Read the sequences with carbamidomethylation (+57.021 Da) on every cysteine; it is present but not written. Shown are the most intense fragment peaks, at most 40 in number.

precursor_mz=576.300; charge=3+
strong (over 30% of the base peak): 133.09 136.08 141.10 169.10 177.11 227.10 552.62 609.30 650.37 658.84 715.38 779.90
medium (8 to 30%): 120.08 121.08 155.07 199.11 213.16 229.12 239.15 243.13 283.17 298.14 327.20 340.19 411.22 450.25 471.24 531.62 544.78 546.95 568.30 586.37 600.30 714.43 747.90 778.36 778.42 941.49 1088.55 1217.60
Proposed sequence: APELVEFYQSLM[Oxidation]KR
Assignment confidence: 99%
Chemical formula: C78H123N19O23S
Bonds covered: 10 of 13
Species: Arabidopsis thaliana
Assigned peaks: 120.08 F immonium | 136.08 Y immonium | 141.10 a2 | 169.10 b2 | 199.11 int PE-CO | 213.16 int LV | 227.10 int PE | 229.12 int VE | 243.13 int EL | 298.14 b3 | 340.19 int PEL | 411.22 b4 | 450.25 y3 | 471.24 y7++ | 544.78 y8++ | 552.62 y13+++ | 568.30 int PELVE | 586.37 y5-CH4SO | 600.30 y9-H2O++ | 609.30 y9++ | 650.37 y5 | 658.84 y10++ | 714.43 y6-CH4SO | 715.38 y11++ | 747.90 y12-CH4SO++ | 778.42 y6 | 779.90 y12++ | 941.49 y7 | 1088.55 y8 | 1217.60 y9

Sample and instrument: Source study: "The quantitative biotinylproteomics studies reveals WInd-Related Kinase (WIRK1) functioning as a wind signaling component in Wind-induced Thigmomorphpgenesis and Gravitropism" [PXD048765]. Biological source: Arabidopsis thaliana. Sample conditions: material: aerial parts; treatment: wind 4 m/s for 5 min; genotype: MKK1-TurboID transgenic. The instrument in this experiment was Orbitrap Fusion Lumos.